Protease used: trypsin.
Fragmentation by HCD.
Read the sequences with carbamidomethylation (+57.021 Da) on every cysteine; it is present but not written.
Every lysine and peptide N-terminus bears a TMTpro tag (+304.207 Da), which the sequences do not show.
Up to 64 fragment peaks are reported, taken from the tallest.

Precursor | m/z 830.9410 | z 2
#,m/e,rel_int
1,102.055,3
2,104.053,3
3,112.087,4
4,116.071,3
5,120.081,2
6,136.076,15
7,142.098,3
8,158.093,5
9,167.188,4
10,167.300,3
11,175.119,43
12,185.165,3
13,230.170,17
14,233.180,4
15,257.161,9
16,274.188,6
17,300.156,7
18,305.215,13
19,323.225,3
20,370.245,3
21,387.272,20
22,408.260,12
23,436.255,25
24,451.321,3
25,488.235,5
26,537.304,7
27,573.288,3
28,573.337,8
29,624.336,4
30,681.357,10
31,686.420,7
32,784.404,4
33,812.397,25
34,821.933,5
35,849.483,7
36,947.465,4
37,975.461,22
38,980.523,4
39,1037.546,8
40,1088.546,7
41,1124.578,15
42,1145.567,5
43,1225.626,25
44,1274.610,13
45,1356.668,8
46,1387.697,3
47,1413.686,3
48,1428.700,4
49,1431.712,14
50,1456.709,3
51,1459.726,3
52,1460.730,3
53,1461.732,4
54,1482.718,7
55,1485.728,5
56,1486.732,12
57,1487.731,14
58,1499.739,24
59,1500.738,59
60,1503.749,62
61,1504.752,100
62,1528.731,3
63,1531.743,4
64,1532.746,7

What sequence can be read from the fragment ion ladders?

Given a precursor m/z of 830.9410 and a charge of 2+, the neutral mass equals 1659.867 Da.

Here is the y series, read from the C-terminus and starting from water plus a proton (19.018):
y1 175.119: +156.101 = R
y2 274.188: +99.069 = V
y3 387.272: +113.084 = L/I
y 573.337: +186.065 = a gap consistent with W, or A + D, or E + G
y 686.420: +113.083 = L/I
y 849.483: +163.063 = Y
y 980.523: +131.040 = M
y 1037.546: +57.023 = G
y 1124.578: +87.032 = S
y 1225.626: +101.048 = T
How far from the last y ion to MH+? 435.25 = M with the terminal +304.21

b series (read from the N-terminus; start 1.007, a proton):
b1 436.255: +435.248 = M with the terminal +304.21
b2 537.304: +101.049 = T
b3 624.336: +87.032 = S
b4 681.357: +57.021 = G
b5 812.397: +131.040 = M
b6 975.461: +163.064 = Y
b7 1088.546: +113.085 = L/I
b8 1145.567: +57.021 = G
b9 1274.610: +129.043 = E
b10 1387.697: +113.087 = L/I
Delta mass, final b ion to full peptide (MH+ minus water): 255.17 = a gap consistent with R + V

Match = MTSGMYLGEIVR, mass (calc.) = 1659.865 Da. The steps do not tell L from I, so the letters chosen there are not shown by the ladders.

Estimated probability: 99%
Matched peaks:
  175.119 y1
  274.188 y2
  387.272 y3
  573.337 y5
  686.420 y6
  849.483 y7
  980.523 y8
  1037.546 y9
  1124.578 y10
  1225.626 y11
  436.255 b1
  537.304 b2
  624.336 b3
  681.357 b4
  812.397 b5
  975.461 b6
  1088.546 b7
  1145.567 b8
  1274.610 b9
  1387.697 b10
  158.093 y1-NH3
  257.161 y2-NH3
  370.245 y3-NH3
  408.260 a1
  784.404 a5
  947.465 a6
  821.933 prec-H2O(2+)
  300.156 internal LGE
  102.055 imm E
  104.053 imm M
  112.087 imm R-NH3
  136.076 imm Y
  305.215 tag ion